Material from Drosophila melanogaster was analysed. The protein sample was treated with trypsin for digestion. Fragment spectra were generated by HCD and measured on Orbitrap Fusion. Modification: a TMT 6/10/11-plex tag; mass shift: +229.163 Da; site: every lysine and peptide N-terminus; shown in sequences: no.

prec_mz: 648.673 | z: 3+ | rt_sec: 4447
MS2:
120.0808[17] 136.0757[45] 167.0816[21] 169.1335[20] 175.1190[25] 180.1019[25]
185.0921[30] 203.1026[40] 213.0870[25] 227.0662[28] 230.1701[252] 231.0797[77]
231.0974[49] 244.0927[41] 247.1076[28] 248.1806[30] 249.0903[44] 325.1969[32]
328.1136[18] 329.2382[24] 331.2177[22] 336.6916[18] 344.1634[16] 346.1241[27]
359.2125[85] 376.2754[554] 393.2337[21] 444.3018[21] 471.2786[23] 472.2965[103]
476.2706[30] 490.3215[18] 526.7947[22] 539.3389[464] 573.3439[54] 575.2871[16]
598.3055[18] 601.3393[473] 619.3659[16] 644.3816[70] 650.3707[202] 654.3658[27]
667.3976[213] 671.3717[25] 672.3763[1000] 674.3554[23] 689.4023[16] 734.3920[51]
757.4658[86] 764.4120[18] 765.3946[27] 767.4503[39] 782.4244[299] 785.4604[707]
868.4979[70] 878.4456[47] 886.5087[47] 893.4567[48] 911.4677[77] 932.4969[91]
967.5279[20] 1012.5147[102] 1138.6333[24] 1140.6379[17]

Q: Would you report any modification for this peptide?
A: Yes. Modification(s): oxidation on M6.

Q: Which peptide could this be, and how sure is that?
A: ELEALM[+15.9949]TEDQYK
Certainty: 0.99

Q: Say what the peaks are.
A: y1 (376.28), y2 (539.34), y3 (667.40), y4 (782.42), y5 (911.47), y6 (1012.51), b1 (359.21), b2 (472.30), b3 (601.34), b4 (672.38), b5 (785.46), b6 (932.50), y3-NH3 (650.37), y4-H2O (764.41), y4-NH3 (765.39), y5-H2O (893.46), b4-H2O (654.37), b5-H2O (767.45), b6-CH4SO (868.50), a1 (331.22), a2 (444.30), a3 (573.34), a4 (644.38), a5 (757.47), int(TE-CO) (203.10), int(TE-H2O) (213.09), int(M[+15.9949]T-H2O) (231.08), int(TE) (231.10), int(DQ) (244.09), int(M[+15.9949]T) (249.09), int(TED-H2O) (328.11), int(TED) (346.12), Y immonium (136.08), intact tag (230.17)

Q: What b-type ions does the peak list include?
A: b1, b2, b3, b4, b5 and b6.

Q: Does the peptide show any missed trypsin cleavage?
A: It has none.